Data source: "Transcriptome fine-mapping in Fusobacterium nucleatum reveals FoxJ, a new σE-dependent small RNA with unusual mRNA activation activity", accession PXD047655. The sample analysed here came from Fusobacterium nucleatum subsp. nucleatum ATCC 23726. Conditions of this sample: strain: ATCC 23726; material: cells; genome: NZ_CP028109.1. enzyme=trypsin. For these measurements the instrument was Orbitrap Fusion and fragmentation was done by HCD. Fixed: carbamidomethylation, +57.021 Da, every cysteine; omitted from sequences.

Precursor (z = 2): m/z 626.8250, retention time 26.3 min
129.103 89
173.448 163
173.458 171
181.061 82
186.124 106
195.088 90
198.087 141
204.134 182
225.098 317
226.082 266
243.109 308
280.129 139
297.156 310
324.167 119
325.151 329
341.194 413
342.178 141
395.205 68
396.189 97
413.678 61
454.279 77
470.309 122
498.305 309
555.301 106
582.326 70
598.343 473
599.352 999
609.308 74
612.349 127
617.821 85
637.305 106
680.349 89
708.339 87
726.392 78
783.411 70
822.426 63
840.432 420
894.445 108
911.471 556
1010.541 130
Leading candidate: QNVAGGNGTLHGK
How sure: near certain, 99%
Elemental formula: C51H85N19O18
Mass error: +2.8 ppm
Bonds covered: 9 of 12
Source protein: Cupin domain protein (pmi, D5RFS1)
Residues: 44-56
Organism: Fusobacterium nucleatum
Fragment matches:
129.103 y1-18
186.124 y2-18
195.088 internal HG
204.134 y2
225.098 b2-18
226.082 b2-17
243.109 b2
324.167 b3-18
325.151 b3-17
341.194 y3
342.178 b3
395.205 b4-18
396.189 b4-17
454.279 y4
612.349 y6
617.821 p-18^2
726.392 y7
783.411 y8
822.426 y9-18
840.432 y9
894.445 b10-18
911.471 y10
1010.541 y11